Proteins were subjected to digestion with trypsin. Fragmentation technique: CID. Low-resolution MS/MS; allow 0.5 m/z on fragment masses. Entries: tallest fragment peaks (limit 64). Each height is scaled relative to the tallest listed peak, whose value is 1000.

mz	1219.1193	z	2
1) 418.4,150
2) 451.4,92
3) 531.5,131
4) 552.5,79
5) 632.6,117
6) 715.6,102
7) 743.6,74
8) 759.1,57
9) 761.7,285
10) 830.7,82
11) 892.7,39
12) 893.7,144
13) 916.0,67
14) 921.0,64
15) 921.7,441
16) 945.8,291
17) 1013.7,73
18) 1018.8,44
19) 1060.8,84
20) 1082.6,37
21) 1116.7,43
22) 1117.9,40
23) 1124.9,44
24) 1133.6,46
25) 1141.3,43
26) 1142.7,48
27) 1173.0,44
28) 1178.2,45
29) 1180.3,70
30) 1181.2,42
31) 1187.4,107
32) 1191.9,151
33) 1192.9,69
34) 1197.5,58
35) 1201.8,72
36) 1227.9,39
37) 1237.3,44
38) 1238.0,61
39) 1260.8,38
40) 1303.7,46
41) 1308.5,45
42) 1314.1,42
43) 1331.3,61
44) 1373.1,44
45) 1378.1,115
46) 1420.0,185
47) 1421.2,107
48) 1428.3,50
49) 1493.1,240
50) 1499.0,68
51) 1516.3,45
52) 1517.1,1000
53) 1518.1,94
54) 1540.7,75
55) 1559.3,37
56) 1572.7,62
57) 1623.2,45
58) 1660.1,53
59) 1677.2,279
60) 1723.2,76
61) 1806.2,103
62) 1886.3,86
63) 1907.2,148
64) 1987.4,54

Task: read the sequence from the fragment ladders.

Precursor neutral mass is 2436.224 Da (m/z 1219.1193, charge state 2+).

y series, C-terminal residue first, counted from water plus a proton (19.018):
y1 451.4: +432.4 = K(+304.21)
y2 552.5: +101.1 = T
y3 715.6: +163.1 = Y
y5 945.8: +230.2 = a gap (could be D + D, or E + T, or M + V, in either order)
y6 1060.8: +115.0 = D
y7 1191.9: +131.1 = M
y9 1420.0: +228.1 = a gap (could be D + L/I, or E + V, or M + P, or N + N, in either order)
y10 1517.1: +97.1 = P
y11 1677.2: +160.1 = C(+57.02)
y12 1806.2: +129.0 = E
y13 1907.2: +101.0 = T
Last y ion to MH+: 530.0 = a gap (could be E + P, or L/I + L/I, after taking off the terminal +304.21, in either order)

From the N-terminus, the b series, with one proton (1.007) as its origin:
b1 418.4: +417.4 = L/I with the terminal +304.21
b2 531.5: +113.1 = L/I
b3 632.6: +101.1 = T
b4 761.7: +129.1 = E
b5 921.7: +160.0 = C(+57.02)
b6 1018.8: +97.1 = P
b? 1378.1: +359.3 = an unassigned stretch
b? 1493.1: +115.0 = D
b? 1723.2: +230.1 = a gap (could be D + D, or E + T, or M + V, in either order)
b? 1886.3: +163.1 = Y
b? 1987.4: +101.1 = T
From the last b ion up to MH+ less water: 431.8 = K(+304.21)

These steps get as far as [TMTpro]-LLTEC[Carbamidomethyl]P<gap 228.1>MD<gap 230.1>YTK[TMTpro], leaving the gaps open. Each L may be isoleucine.

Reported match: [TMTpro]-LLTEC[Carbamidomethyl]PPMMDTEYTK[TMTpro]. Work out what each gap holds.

The gap of 228.1 is PM, calculated 228.093.
The gap of 230.1 is TE, calculated 230.090.
The peptide's calculated mass is 2436.224 Da.

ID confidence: 99%
Labelled peaks: 451.4 is y1; 552.5 is y2; 715.6 is y3; 945.8 is y5; 1060.8 is y6; 1191.9 is y7; 1420.0 is y9; 1517.1 is y10; 759.1 is y10^2+; 1677.2 is y11; 1806.2 is y12; 1907.2 is y13; 418.4 is b1; 531.5 is b2; 632.6 is b3; 761.7 is b4; 921.7 is b5; 1018.8 is b6; 1378.1 is b9; 1493.1 is b10; 1723.2 is b12; 1886.3 is b13; 1987.4 is b14; 1499.0 is y10-H2O; 1660.1 is y11-NH3; 743.6 is b4-H2O; 893.7 is a5; 1192.9 is y7 13C; 1518.1 is y10 13C